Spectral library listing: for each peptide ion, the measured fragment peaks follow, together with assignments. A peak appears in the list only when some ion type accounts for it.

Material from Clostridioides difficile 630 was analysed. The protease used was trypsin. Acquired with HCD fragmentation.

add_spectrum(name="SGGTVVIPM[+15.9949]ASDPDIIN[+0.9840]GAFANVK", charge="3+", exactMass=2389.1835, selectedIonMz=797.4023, peaks=[(1343.602, 5, "b14"), (1259.669, 26, "y12"), (1047.578, 5, "y10"), (934.500, 45, "y9"), (888.930, 8, "y17++"), (821.414, 100, "y8"), (706.386, 24, "y7"), (649.375, 6, "y6"), (614.348, 16, "b7"), (596.341, 24, "b7-H2O"), (578.329, 8, "y5"), (518.192, 56, "PM[+15.9949]ASD internal"), (501.264, 29, "b6"), (483.256, 36, "b6-H2O"), (473.268, 5, "a6"), (431.262, 7, "y4"), (402.199, 26, "b5"), (384.188, 36, "b5-H2O"), (374.202, 6, "a5"), (360.223, 7, "y3"), (343.196, 5, "y3-NH3"), (328.115, 4, "DPD internal"), (326.172, 7, "PDI internal"), (316.134, 7, "PM[+15.9949]A internal"), (303.129, 8, "b4"), (285.118, 8, "b4-H2O"), (245.095, 21, "PM[+15.9949] internal"), (213.088, 8, "DP internal"), (147.113, 7, "y1"), (129.102, 4, "y1-H2O"), (120.081, 8, "imm. F")])
Confidence: secure